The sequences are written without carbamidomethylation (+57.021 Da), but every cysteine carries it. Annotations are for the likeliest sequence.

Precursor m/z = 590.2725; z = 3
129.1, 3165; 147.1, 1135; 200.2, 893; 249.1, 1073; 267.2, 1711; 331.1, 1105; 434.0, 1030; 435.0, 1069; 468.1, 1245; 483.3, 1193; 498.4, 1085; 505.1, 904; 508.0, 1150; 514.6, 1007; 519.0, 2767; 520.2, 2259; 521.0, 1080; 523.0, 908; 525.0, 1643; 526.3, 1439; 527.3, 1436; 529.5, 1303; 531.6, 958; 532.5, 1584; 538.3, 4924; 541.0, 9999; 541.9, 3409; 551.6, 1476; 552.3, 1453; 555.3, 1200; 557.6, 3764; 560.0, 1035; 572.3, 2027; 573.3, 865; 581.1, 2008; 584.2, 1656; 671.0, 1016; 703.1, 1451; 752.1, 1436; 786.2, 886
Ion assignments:
- y1-H2O, 129.1
- y1, 147.1
- b2-H2O, 249.1
- b2, 267.2
- y3, 331.1
- y8++, 435.0
- y9++, 483.3
- b4, 505.1
- y10++, 519.0
- prec-H3PO4+++, 557.6
- b11++, 572.3
- b13-H3PO4++, 671.0
- y14-H3PO4++, 703.1
- y14++, 752.1
Suggested sequence: EHHTVEAPGGQKS[+79.9663]PSK [good]
Modified residues: phosphorylation on S13 | Chemical formula: C71H114N23O28P | Theoretical neutral mass: 1767.7941 Da | Matched intensity: 33% | Bond coverage: 8 of 15 | Precursor neutral mass: 1767.796 Da

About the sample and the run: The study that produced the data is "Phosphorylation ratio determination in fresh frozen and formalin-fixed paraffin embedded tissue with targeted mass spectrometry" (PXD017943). Species: Homo sapiens. What were the spectra measured on? Orbitrap Fusion Lumos. Fragment tolerance: 0.5 m/z.